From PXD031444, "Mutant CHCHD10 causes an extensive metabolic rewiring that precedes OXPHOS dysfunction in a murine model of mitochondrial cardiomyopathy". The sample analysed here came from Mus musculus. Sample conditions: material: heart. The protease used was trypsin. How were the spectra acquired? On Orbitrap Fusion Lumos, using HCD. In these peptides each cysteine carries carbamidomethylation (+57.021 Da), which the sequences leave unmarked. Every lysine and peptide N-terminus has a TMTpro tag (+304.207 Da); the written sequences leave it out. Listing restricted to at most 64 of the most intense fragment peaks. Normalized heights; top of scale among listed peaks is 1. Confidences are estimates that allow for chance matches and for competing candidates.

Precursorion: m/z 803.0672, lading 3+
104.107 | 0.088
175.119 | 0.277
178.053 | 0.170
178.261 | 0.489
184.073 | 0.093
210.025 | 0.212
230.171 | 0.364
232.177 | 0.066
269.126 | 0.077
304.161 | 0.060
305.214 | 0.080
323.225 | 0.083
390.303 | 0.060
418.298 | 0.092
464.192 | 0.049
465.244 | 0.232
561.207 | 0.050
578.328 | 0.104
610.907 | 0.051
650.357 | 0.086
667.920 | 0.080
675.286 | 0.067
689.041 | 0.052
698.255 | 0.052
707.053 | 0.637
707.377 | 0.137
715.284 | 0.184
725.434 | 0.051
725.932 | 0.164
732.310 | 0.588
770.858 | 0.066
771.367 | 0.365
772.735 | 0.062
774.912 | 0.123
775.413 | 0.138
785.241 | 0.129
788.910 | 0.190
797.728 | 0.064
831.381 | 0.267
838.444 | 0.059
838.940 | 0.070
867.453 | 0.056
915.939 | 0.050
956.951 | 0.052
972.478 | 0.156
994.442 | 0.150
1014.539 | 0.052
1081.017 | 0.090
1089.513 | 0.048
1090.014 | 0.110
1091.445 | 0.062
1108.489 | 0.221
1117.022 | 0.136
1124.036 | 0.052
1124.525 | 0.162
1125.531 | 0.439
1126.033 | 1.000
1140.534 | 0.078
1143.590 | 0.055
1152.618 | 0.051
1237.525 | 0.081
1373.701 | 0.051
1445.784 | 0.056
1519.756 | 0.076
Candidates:
1. CICKENYVGPNCER (99%)
Modified residues: only the fixed ones | Chemical formula: C88[13C]14H165N25[15N]4O31S3 | Monoisotopic mass: 2406.1740 Da | Mass error: +2.4 ppm | Matched intensity: 32% | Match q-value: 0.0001 | Protein match: Laminin subunit alpha-4 (Lama4, P97927) | Measured neutral mass: 2406.180 Da
Assigned peaks: y1 = 175.119 | internal-GPN = 269.126 | y2 = 304.161 | tag ion = 305.214 | y3 = 464.192 | b1 = 465.244 | y4-NH3 = 561.207 | b2 = 578.328 | b5^2 = 650.357 | y5 = 675.286 | b6^2 = 707.377 | y6-NH3 = 715.284 | y6 = 732.310 | b7^2 = 788.910 | y7 = 831.381 | b8^2 = 838.444 | b8^2 iso1 = 838.940 | y8 = 994.442 | y9 = 1108.489 | y10 = 1237.525